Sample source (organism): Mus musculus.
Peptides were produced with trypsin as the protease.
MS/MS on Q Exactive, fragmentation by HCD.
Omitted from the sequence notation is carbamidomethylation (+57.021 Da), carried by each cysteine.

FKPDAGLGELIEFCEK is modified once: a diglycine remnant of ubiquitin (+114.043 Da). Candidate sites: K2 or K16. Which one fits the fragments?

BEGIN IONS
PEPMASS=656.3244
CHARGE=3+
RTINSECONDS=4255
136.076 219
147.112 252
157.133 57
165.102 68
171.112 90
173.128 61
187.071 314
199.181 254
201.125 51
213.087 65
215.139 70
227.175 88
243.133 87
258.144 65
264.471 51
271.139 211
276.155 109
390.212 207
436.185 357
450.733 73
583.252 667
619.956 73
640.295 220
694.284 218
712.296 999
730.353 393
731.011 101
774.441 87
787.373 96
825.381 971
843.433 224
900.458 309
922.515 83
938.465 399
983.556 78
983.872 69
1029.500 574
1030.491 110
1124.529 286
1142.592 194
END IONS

The assignment to K2 agrees with y4 at 583.252, y5 at 712.296 and y6 at 825.381, while the assignment to K16 does not. So it is K2: FK[GG]PDAGLGELIEFCEK.

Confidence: 0.99
Ion assignments: 147.112 -> y1 | 276.155 -> y2 | 436.185 -> y3 | 583.252 -> y4 | 712.296 -> y5 | 825.381 -> y6 | 938.465 -> y7 | 1124.529 -> y9 | 390.212 -> b2 | 730.353 -> b6 | 843.433 -> b7 | 900.458 -> b8 | 450.733 -> b8^2+ | 1029.500 -> b9 | 1142.592 -> b10 | 258.144 -> y2-H2O | 694.284 -> y5-H2O | 171.112 -> int(GL) | 187.071 -> int(DA) | 199.181 -> int(LI-CO) | 213.087 -> int(PD) | 215.139 -> int(EL-CO) | 227.175 -> int(LI) | 243.133 -> int(EL)